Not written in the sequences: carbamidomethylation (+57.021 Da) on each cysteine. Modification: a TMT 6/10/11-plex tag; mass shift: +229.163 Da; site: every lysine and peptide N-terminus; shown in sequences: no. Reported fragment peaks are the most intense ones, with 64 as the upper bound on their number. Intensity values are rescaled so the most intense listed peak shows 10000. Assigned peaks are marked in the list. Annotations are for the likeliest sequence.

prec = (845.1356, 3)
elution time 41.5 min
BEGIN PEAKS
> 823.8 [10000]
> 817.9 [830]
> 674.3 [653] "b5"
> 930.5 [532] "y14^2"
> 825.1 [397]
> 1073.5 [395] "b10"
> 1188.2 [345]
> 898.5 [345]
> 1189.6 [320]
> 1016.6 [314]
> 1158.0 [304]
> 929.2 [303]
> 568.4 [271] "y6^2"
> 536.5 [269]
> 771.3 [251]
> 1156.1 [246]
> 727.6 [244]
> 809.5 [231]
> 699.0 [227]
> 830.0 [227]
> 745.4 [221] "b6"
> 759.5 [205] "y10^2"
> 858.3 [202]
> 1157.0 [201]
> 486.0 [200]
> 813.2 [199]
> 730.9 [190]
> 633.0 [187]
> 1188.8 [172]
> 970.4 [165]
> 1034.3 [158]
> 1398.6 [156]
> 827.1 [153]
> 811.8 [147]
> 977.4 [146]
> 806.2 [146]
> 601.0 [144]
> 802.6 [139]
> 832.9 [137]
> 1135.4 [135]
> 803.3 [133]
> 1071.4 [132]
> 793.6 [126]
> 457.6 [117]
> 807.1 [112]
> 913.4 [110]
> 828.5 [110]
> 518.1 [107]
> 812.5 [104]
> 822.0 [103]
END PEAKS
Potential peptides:
#1 SGQGDALASGPVETGPM[+15.9949]KK, probability 0.99
Modifications: oxidation on M17; Chemical formula: C100[13C]12H188N25[15N]3O35S; Precursor mass error: +0.9 ppm; Matched intensity: 11%; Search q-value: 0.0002; Protein match: Serine/threonine-protein kinase mTOR (MTOR, P42345); Protein's organism: Homo sapiens; Order taken from the database: S1-D5, L7-S9, P11-E13, T14-K19

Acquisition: The sample was obtained from Homo sapiens. The sample: run type: fraction series; material: hiPSC-derived pancreatic endocrine cells and adult pancreatic islets (mixed in TMT pool); extract: basic pH reversed-phase peptide fraction. Digest: trypsin. Which instrument and fragmentation? Orbitrap Fusion and CID. MS2 resolution: low (0.5 m/z tolerance).